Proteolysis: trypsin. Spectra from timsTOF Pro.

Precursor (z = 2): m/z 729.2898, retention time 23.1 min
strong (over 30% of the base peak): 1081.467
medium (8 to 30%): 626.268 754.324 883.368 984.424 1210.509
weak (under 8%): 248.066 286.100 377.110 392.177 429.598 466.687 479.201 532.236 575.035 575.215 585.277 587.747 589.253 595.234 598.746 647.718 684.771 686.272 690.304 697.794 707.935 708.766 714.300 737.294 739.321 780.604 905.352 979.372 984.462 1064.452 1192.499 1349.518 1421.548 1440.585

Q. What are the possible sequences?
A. SC[+57.0215]EPTEQFSC[+57.0215]GR [99%]

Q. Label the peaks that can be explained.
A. 1081.467 is y9; 1210.509 is y10; 754.324 is y6; 626.268 is y5; 883.368 is y7; 984.424 is y8; 1064.452 is y9-NH3; 479.201 is y4; 248.066 is b2; 1192.499 is y10-H2O; 690.304 is int. PTEQFS; 575.215 is b5; 532.236 is y9-H2O(2+); 377.110 is b3; 737.294 is y6-NH3; 979.372 is b8

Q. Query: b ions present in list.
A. b2, b3, b5 and b8.

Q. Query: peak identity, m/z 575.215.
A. That peak, m/z 575.215, is b5: the first 5 residues (SCEPT), charge 1+.

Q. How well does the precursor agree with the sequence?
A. That is an error of -4.2 ppm, since the calculated m/z is 729.2928.